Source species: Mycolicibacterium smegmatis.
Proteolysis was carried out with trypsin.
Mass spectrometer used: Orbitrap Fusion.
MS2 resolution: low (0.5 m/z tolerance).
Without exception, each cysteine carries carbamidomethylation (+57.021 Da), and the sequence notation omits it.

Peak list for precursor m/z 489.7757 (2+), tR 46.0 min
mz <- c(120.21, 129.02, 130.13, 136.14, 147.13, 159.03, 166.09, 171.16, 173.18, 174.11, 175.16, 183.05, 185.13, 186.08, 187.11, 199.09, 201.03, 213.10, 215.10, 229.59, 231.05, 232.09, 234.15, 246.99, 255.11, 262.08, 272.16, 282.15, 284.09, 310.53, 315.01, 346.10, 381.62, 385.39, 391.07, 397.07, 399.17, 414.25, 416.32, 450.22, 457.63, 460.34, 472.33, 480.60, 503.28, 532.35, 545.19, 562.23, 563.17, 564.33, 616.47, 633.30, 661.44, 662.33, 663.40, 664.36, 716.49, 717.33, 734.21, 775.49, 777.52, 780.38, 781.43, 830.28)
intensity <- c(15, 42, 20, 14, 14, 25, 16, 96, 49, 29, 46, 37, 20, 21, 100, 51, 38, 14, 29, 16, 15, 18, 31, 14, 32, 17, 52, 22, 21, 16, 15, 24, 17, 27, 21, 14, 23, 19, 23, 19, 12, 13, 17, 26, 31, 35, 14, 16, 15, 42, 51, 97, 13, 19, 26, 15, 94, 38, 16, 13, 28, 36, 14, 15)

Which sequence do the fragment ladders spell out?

The precursor at m/z 489.7757, charge 2+, has a neutral mass of 977.537 Da.

y series from the C-terminal end, starting value H2O + H+ (19.018):
y1 175.16: +156.14 = R
y2 272.16: +97.00 = P
y3 385.39: +113.23 = L/I
y4 532.35: +146.96 = F
y5 633.30: +100.95 = T
y6 780.38: +147.08 = possibly F, or M(+15.99)
Going from the last y ion to the whole peptide (MH+): 198.16 = possibly P + T, or V + V

The b series goes from the N-terminus, and its starting value is a proton (1.007):
b2 199.09: +198.08 = possibly P + T, or V + V
b3 346.10: +147.01 = possibly F, or M(+15.99)

These steps get as far as [gap 198.08][gap 147.01]TFLPR, leaving the gaps open. I and L are not distinguished.

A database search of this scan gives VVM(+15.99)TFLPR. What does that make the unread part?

198.08 = VV (calculated 198.137)
147.01 = M(+15.99) (calculated 147.035)
Whole peptide: calculated 977.537 Da, measured 977.537.

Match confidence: 99%
Peak labels: y5+ = 633.30 | a2+ = 171.16 | y2+ = 272.16 | b2+ = 199.09 | y1+ = 175.16 | y6+ = 780.38 | y4+ = 532.35 | y3+ = 385.39 | b3+ = 346.10 | imm(F) = 120.21 | y6+ isotope = 781.43